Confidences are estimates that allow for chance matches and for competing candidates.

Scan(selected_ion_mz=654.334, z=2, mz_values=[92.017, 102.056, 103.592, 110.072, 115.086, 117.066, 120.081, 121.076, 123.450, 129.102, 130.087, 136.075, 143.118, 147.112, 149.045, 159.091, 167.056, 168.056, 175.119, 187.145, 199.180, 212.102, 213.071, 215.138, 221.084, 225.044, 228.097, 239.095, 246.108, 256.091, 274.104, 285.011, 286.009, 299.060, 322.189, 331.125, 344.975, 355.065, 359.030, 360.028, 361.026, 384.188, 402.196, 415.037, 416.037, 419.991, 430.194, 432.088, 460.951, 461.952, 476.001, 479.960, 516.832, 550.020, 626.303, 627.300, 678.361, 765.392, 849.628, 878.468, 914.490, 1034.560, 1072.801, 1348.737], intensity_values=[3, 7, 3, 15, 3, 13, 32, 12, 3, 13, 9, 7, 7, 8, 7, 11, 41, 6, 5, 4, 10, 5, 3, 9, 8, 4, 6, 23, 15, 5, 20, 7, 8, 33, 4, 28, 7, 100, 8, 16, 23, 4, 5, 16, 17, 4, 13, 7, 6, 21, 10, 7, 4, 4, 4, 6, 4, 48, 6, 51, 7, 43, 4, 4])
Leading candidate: SE[Carbamidomethyl]GVISLNEFR (possible) or [Carbamidomethyl]-SEGVISLNEFR (unlikely)
Peaks accounted for (best match): imm(E) at 102.06 | imm(F) at 120.08 | y1+ at 175.12 | a2+ at 246.11 | b2-H2O+ at 256.09 | b2+ at 274.10 | y2+ at 322.19 | b3+ at 331.13 | a4+ at 402.20 | b4+ at 430.19 | y5+ at 678.36 | y6+ at 765.39 | y7+ at 878.47 | y9+ at 1034.56

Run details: Sample: Flavobacterium johnsoniae. The sample: strain: CJ1827 (streptomycin-resistant derivative of ATCC 17061); material: cell lysate; medium: Casitone Yeast Extract (CYE); extract: anti-GFP co-immunoprecipitation after DSSO cross-linking. The sample was digested using trypsin. Instrument used: Q Exactive Plus. These are deconvoluted peaks, so an ion of higher charge, the precursor included, can appear at its 1+ m/z.